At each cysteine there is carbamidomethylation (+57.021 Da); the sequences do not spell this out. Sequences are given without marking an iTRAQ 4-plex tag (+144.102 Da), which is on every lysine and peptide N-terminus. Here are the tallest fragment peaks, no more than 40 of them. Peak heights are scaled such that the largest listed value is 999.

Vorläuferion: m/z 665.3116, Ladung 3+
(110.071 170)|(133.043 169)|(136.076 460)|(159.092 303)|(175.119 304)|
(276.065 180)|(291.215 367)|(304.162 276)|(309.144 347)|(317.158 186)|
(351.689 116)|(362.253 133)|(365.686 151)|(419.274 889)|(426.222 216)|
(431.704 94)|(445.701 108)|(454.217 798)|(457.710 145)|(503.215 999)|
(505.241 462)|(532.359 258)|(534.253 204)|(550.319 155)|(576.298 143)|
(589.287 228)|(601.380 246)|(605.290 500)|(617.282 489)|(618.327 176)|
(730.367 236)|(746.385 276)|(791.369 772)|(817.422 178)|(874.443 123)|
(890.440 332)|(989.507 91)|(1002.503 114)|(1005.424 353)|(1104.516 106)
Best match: GDHYLCDVVWATEER
ID confidence: 99%
PTMs: only the fixed ones
Elemental formula: C84[13C]3H128N23[15N]O28S
Calculated monoisotopic mass: 1992.9122 Da
Share of listed intensity explained: 66%
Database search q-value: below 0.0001
Organism: Mus musculus
What each peak is: 110.071 = imm H, 133.043 = imm C(cam), 136.076 = imm Y, 159.092 = imm W, 175.119 = y1, 276.065 = int CD, 304.162 = y2, 309.144 = b4 2+, 317.158 = b2, 365.686 = b5 2+, 426.222 = a3, 445.701 = b6 2+, 454.217 = b3, 503.215 = b7 2+, 534.253 = y4, 589.287 = a4, 605.290 = y5, 617.282 = b4, 730.367 = b5, 791.369 = y6, 890.440 = y7, 989.507 = y8, 1005.424 = b7

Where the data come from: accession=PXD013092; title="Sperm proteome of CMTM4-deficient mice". Taxonomy: Mus musculus. Sample conditions: material: sperm; itraq mix: Cmtm4 knockout and wild type. The enzyme used for digestion was trypsin. For these measurements the instrument was Q Exactive.